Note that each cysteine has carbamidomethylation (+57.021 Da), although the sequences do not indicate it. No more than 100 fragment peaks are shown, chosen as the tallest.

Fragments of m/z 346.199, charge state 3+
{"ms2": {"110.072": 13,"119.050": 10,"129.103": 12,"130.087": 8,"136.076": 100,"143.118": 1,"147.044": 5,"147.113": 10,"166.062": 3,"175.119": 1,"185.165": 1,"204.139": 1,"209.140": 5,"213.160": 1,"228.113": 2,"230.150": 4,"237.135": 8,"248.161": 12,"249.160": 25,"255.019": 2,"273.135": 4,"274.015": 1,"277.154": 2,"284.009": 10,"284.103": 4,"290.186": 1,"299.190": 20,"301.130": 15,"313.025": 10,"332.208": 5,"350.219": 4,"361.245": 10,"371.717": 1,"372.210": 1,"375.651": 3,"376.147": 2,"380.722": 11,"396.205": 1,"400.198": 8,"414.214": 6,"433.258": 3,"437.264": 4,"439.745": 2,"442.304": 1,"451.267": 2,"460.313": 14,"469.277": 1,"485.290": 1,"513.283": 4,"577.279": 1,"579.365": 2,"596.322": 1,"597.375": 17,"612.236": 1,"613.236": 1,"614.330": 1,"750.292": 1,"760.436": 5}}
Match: YLYHVLTK
Assignment confidence: 90%
Other candidates: YIYHVLTK (5%)
I/L variants: identical fragment masses.
Modified residues: none; Theoretical neutral mass: 1035.5753 Da; Backbone bonds with an ion: 7 of 7; Measured neutral mass: 1035.575 Da; Order not shown by the fragments: none
Identified fragments, assuming the first: y1 (147.113), y2 (248.161), y3 (361.245), y4 (460.313), y5 (597.375), y5^2+ (299.190), y6 (760.436), y6^2+ (380.722), y7^2+ (437.264), b2 (277.154), b4 (577.279), y1-18 (129.103), y1-17 (130.087), y2-18 (230.150), y4-18 (442.304), y5-18 (579.365), y5-18^2+ (290.186), y6-18^2+ (371.717), y6-17^2+ (372.210), a2 (249.160), int. VL-28 (185.165), int. HV-28 (209.140), int. VL (213.160), int. HV (237.135), int. YH-28 (273.135), int. YH (301.130), int. HVL (350.219), int. YHV (400.198), int. LYH (414.214), int. HVLT (451.267), int. LYHV (513.283), immonium H (110.072), immonium Y (136.076)

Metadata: Derived from Homo sapiens. Enzyme: trypsin. The data were collected using HCD fragmentation.